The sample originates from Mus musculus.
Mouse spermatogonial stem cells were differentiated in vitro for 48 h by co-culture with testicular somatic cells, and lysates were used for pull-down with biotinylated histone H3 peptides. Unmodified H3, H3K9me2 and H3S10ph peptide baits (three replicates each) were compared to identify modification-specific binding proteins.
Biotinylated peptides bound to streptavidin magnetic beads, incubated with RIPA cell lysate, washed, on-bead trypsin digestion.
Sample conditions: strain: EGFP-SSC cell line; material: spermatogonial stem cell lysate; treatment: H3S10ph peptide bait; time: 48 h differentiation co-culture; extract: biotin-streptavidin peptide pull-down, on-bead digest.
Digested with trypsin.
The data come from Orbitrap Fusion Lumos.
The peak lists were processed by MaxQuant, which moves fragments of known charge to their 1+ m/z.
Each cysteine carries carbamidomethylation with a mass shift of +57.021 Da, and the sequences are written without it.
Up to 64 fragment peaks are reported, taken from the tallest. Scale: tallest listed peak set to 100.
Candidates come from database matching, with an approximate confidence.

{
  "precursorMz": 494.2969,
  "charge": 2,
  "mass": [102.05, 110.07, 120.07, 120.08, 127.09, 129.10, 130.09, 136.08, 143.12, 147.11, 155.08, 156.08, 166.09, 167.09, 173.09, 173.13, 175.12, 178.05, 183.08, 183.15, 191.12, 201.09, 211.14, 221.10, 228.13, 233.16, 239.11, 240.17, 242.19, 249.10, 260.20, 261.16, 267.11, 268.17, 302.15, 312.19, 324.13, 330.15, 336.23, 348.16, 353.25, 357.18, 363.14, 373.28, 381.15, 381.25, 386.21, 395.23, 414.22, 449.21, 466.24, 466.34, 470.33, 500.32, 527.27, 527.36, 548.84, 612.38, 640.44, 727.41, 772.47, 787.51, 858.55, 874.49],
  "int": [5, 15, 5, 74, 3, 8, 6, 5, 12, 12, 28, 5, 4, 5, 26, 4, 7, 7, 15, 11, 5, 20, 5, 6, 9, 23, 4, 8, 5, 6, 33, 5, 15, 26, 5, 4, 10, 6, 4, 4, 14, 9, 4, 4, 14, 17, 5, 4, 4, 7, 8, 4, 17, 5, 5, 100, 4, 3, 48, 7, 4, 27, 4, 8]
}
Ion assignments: {"147.11": "y1 +K", "260.20": "y2 +L", "373.28": "y3 +I", "470.33": "y4 +P", "527.36": "y5 +G", "640.44": "y6 +L", "787.51": "y7 +F", "858.55": "y8 +A", "201.09": "b2 +EA", "348.16": "b3 +F", "129.10": "y1-H2O", "130.09": "y1-NH3", "242.19": "y2-H2O", "183.08": "b2-H2O", "330.15": "b3-H2O", "102.05": "a1", "173.09": "a2", "127.09": "internal GP-CO", "155.08": "internal GP", "183.15": "internal PI-CO", "211.14": "internal PI", "233.16": "internal FL-CO", "261.16": "internal FL", "268.17": "internal LGP", "381.25": "internal LGPI", "120.08": "immonium F"}
Likeliest peptide: EAFLGPILK
Certainty: secure
Formula: C48H78N10O12
Calculated monoisotopic mass: 986.5801 Da
Error: -0.8 ppm
Bonds covered: 8 of 8
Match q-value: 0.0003
Source protein: Nucleolar complex protein 2 homolog (Noc2l, Q9WV70)
Organism: Mus musculus